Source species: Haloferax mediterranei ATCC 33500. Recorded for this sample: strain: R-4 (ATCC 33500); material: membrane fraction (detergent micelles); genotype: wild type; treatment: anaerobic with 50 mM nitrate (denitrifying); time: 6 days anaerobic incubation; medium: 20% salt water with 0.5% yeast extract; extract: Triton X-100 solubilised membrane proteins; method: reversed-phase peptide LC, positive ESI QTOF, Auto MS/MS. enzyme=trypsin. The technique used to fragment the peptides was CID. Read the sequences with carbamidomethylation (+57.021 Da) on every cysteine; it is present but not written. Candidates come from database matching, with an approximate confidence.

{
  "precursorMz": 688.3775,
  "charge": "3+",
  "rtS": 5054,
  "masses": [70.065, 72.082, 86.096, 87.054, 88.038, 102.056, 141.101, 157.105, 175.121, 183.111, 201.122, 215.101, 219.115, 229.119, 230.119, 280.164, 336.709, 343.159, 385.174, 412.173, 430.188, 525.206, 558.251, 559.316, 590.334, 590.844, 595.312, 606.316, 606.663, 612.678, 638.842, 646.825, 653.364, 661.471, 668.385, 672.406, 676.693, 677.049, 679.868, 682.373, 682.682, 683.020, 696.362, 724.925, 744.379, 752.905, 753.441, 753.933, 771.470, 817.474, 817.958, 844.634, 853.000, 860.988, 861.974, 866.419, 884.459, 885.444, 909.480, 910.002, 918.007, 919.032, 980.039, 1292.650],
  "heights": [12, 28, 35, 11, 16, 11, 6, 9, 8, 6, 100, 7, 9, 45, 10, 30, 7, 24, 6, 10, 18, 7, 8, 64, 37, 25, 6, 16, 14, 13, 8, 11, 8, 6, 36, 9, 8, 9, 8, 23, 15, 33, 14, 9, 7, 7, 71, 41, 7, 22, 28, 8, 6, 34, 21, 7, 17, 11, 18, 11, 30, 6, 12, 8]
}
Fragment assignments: a2 = 201.122; y14(2+) = 753.441; y5 = 559.316; b2 = 229.119; y11(2+) = 590.334; y12(2+) = 668.385; immonium L/I = 86.096; y16(2+) = 860.988; y17(2+) = 918.007; y5(2+) = 280.164; immonium V = 72.082; b3 = 343.159; prec-18(3+) = 682.373; y15(2+) = 817.474; y17-17(2+) = 909.480; b4 = 430.188; b8 = 884.459; a1 = 88.038; b13(2+) = 696.362; immonium P = 70.065; b12(2+) = 646.825; immonium N = 87.054; y6 = 672.406; y13(2+) = 724.925; b5 = 558.251; y1 = 175.121; b12 = 1292.650; y6(2+) = 336.709; VD internal = 215.101; y7 = 771.470; b14(2+) = 752.905
Likeliest peptide: DLNSQGLRPPVDVLPSLSR
Estimated confidence: 99%
Modifications: none | Precursor error: -3.1 ppm | Share of listed intensity explained: 66% | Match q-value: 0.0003 | Protein: A-type ATP synthase subunit B (atpB, I3R1D2)